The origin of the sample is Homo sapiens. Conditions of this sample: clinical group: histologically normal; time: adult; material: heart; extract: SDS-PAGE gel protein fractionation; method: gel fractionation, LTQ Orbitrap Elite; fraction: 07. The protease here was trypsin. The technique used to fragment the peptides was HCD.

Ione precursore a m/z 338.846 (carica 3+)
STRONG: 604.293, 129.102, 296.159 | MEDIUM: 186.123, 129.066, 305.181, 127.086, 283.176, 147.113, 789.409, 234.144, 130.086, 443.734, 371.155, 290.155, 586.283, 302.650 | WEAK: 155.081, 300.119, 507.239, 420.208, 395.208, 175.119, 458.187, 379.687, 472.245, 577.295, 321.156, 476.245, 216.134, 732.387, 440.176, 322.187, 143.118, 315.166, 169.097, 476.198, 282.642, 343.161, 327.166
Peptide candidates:
1) AGPGKPSDASK, 0.99
PTMs: none; Formula: C42H71N13O16; Share of listed intensity explained: 87%; Bond coverage: 10 of 10; Protein: Titin (TTN, Q8WZ42); Residues: 20495-20505; Organism: Homo sapiens; Precursor neutral mass: 1013.516 Da; Order not fixed by the main ion series: none
Labelled peaks:
147.113 → y1
234.144 → y2
305.181 → y3
420.208 → y4
507.239 → y5
604.293 → y6
302.650 → y6^2
732.387 → y7
789.409 → y8
395.208 → y8^2
443.734 → y9^2
296.159 → y9^3
472.245 → y10^2
315.166 → y10^3
129.066 → b2
129.102 → y1-H2O
130.086 → y1-NH3
216.134 → y2-H2O
586.283 → y6-H2O
127.086 → int GP-CO
155.081 → int GP
186.123 → int GK
283.176 → int PGK
300.119 → int PSD
371.155 → int PSDA
458.187 → int PSDAS